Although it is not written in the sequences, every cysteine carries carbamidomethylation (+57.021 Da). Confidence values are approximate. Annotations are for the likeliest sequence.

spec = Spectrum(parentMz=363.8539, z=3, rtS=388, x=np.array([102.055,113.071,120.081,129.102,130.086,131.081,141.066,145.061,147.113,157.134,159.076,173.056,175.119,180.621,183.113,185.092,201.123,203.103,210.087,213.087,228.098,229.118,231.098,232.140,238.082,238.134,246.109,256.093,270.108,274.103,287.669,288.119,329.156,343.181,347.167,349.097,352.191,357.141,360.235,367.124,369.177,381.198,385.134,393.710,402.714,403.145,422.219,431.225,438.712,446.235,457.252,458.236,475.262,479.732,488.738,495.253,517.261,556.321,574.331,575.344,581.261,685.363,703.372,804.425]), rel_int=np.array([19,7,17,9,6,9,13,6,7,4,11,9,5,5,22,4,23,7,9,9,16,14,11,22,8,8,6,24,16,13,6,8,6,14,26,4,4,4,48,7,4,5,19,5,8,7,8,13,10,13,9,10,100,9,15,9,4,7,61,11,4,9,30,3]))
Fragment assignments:
y1 +K: 147.113
y3 +GR: 360.235
y3²⁺: 180.621
y4 +N(+0.98): 475.262
y4²⁺: 238.134
y5 +V: 574.331
y5²⁺: 287.669
y6 +E: 703.372
y6²⁺: 352.191
y7 +T: 804.425
y7²⁺: 402.714
y8²⁺ +G: 431.225
y9²⁺ +D: 488.738
b2 +LD: 229.118
y1-H2O: 129.102
y1-NH3: 130.086
y4-H2O: 457.252
y4-NH3: 458.236
y6-H2O: 685.363
y6-H2O²⁺: 343.181
y7-H2O²⁺: 393.710
y8-H2O²⁺: 422.219
y9-H2O²⁺: 479.732
b4-H2O: 369.177
a2: 201.123
internal GT-CO: 131.081
internal GT-H2O: 141.066
internal DG-CO: 145.061
internal GT: 159.076
internal DG: 173.056
internal TE-CO: 203.103
internal TE-H2O: 213.087
internal TE: 231.098
internal DGT-H2O: 256.093
internal GTE-H2O: 270.108
internal DGT: 274.103
internal GTE: 288.119
internal N(+0.98)GR: 329.156
internal DGTE: 403.145
imm E: 102.055
Peptide: LDGTEVN(+0.98)GRK
Posterior probability: 99%
Alternative assignments: n/a
Molecular formula: C44H76N14O18 | Bonds covered: 8 of 9 | Species: Homo sapiens | Measured neutral mass: 1088.540 Da | Stretches of unproven order: G8-R9

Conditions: The sample analysed here came from Homo sapiens. Protease for the digest: trypsin. Method used for fragmentation: HCD.